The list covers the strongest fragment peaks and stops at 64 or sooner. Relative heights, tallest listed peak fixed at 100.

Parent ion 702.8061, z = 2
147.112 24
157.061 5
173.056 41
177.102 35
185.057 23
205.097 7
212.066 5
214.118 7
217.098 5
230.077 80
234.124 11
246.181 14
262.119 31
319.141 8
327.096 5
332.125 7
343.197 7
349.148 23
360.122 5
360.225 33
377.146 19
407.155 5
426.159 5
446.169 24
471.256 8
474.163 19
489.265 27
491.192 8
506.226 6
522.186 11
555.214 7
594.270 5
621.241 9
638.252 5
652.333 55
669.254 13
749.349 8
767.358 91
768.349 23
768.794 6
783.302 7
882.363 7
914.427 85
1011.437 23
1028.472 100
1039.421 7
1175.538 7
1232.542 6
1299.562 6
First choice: DGGFNFDYENVK, probability 99%
PTMs: none | Matched intensity: 80% | Bonds covered: 10 of 11 | Order not shown by the fragments: D1-G2
Peak identities:
147.112  y1+
173.056  b2+
177.102  internal GF-CO
205.097  internal GF
212.066  b3-H2O+
214.118  internal NV
230.077  b3+
234.124  internal FN-CO
246.181  y2+
262.119  internal FN
319.141  internal GFN
343.197  y3-NH3+
360.225  y3+
377.146  b4+
407.155  internal YEN
471.256  y4-H2O+
474.163  b5-NH3+
489.265  y4+
491.192  b5+
506.226  y8-NH3++
522.186  internal DYEN
638.252  b6+
652.333  y5+
749.349  y6-H2O+
767.358  y6+
914.427  y7+
1011.437  y8-NH3+
1028.472  y8+
1175.538  y9+

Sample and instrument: The study covers Ramazzottius varieornatus and Hypsibius exemplaris. Protein digestion was performed with trypsin. The instrument in this experiment was Orbitrap Exploris 480; ions were fragmented by HCD.